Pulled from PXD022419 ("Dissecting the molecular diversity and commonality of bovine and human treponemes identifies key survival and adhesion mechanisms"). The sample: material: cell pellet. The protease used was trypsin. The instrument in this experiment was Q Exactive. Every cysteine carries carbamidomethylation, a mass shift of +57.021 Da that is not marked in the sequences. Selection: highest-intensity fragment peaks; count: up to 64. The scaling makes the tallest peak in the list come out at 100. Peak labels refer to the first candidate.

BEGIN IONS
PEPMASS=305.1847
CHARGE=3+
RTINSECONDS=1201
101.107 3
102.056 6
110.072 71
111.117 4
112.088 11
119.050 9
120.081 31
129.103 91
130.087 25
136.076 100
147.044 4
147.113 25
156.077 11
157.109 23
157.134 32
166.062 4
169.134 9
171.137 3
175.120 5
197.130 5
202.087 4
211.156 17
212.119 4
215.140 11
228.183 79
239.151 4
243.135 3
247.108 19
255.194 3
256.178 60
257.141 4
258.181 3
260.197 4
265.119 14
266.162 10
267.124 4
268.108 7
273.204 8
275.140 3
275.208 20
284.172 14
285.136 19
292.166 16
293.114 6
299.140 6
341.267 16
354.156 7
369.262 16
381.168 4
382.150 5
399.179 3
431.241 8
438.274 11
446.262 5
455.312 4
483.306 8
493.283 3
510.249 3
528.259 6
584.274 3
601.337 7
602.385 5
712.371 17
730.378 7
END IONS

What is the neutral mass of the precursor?
Applying (m/z − 1.00728) × 3 yields 912.532 Da.

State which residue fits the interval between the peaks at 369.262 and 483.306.
The observed gap, 114.044, agrees with the residue mass of asparagine (N), 114.043.

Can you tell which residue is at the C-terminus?
Lysine, symbol K.

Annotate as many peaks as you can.
- y1 +K, 147.113
- y2 +H, 284.172
- y3 +F, 431.241
- b2 +RV, 256.178
- b3 +I, 369.262
- b4 +N, 483.306
- y1-H2O, 129.103
- y1-NH3, 130.087
- y2-H2O, 266.162
- y4-NH3, 528.259
- b2-NH3, 239.151
- a2, 228.183
- a3, 341.267
- a4, 455.312
- NFH internal, 399.179
- imm K, 101.107
- imm H, 110.072
- imm R-NH3, 112.088
- imm F, 120.081

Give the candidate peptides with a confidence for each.
* RVINFHK (prob. 99%)

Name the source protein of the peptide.
Diaminopropionate ammonia-lyase (ygeX, A0A0B7GRS5, Treponema phagedenis), residues 28 to 34.

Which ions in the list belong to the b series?
b2, b3 and b4.

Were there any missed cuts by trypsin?
Cleavage was missed after R1, for a total of 1.

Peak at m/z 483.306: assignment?
m/z 483.306 is assigned as b4, that is, the first 4 residues (RVIN), charge 1+.